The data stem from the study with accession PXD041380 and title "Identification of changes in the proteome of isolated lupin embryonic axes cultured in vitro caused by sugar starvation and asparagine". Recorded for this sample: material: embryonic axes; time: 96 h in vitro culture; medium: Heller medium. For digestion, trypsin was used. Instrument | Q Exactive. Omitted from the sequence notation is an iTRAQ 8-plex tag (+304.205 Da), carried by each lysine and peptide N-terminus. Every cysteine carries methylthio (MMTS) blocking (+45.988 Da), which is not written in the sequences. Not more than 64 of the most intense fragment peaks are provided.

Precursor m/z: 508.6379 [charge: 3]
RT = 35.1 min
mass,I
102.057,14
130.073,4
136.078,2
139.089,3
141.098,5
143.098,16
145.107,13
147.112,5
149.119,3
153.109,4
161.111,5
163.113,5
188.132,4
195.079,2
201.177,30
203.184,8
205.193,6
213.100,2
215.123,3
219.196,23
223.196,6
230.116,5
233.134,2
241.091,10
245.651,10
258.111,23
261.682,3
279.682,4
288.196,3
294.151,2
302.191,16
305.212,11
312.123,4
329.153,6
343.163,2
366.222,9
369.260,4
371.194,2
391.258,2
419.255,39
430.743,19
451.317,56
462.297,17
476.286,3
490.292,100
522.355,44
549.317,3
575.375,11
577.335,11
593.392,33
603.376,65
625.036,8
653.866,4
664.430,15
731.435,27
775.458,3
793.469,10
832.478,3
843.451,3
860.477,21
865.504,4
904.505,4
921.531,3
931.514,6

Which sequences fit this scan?
NAIQEAAAK
Confidence: confident, 99%

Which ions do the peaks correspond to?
{"b2": 490.292, "b3": 603.376, "y1": 451.317, "y2": 522.355, "b1": 419.255, "y3": 593.392, "b4": 731.435, "b5": 860.477, "a2": 462.297, "y4": 664.430, "intact tag": 305.212, "y5": 793.469, "b6": 931.514, "y6-17": 904.505, "y5-18": 775.458, "y6": 921.531, "a5": 832.478, "b5-17": 843.451, "y2^2+": 261.682, "int IQE": 371.194, "int EAAA": 343.163, "a1": 391.258}

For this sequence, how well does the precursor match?
Theory gives m/z 508.6382; the error is then -0.7 ppm.

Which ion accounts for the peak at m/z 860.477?
Peak at m/z 860.477, assigned b5: the first 5 residues (NAIQE), charge 1+.